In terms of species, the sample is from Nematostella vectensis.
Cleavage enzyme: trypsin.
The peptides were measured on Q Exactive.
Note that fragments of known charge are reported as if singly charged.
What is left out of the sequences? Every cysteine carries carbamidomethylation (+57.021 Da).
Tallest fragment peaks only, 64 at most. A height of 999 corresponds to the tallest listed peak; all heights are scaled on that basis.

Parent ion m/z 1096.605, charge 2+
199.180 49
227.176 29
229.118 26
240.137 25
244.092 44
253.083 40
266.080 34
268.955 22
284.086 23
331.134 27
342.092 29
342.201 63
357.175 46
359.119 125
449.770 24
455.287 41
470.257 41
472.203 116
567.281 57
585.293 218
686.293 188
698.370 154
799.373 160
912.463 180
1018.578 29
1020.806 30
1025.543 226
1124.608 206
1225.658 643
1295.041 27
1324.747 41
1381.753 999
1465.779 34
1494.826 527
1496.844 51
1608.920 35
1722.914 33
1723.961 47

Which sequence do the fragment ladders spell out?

The precursor's neutral mass is 2191.195 Da, given m/z 1096.605 and charge 2+.

y series, read from the C-terminus, starting from water plus a proton (19.018):
y? 686.293: +667.275 = an unread stretch
y? 799.373: +113.080 = L/I
y? 912.463: +113.090 = L/I
y? 1025.543: +113.080 = L/I
y? 1124.608: +99.065 = V
y? 1225.658: +101.050 = T
y? 1381.753: +156.095 = possibly R, or G + V
y? 1494.826: +113.073 = L/I
From the final y ion to the full peptide (MH+): 697.38 = an unread stretch

The b series is read from the N-terminus and starts from a proton (1.007):
b2 227.176: +226.169 = perhaps L/I + L/I
b3 342.201: +115.025 = D
b4 470.257: +128.056 = Q
b5 585.293: +115.036 = D
b6 698.370: +113.077 = L/I

Result: <gap 226.169>DQDLL<gap 156.095>TVLLL<gap 667.275>, incomplete where a mass is shown. L stands for leucine or isoleucine, which have the same mass.

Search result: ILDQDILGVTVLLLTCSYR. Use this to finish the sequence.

226.169 Da is IL, whose residues add up to 226.168.
156.095 Da is GV, whose residues add up to 156.090.
667.275 Da is TC(+57.02)SYR, whose residues add up to 667.275.
The peptide's calculated mass is 2191.192 Da.

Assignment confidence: 99%
Peak labels:
| m/z | ion |
|---|---|
| 1381.753 | y12 |
| 1225.658 | y10 |
| 1494.826 | y13 |
| 1025.543 | y8 |
| 585.293 | b5 |
| 1124.608 | y9 |
| 686.293 | y5 |
| 912.463 | y7 |
| 799.373 | y6 |
| 698.370 | b6 |
| 359.119 | internal DQD |
| 472.203 | internal LDQD |
| 342.201 | b3 |
| 567.281 | b5-H2O |
| 199.180 | a2 |
| 357.175 | internal LDQ |
| 244.092 | internal DQ |
| 470.257 | b4 |
| 1324.747 | y11 |
| 1722.914 | y15 |
| 227.176 | b2 |
| 229.118 | internal LD |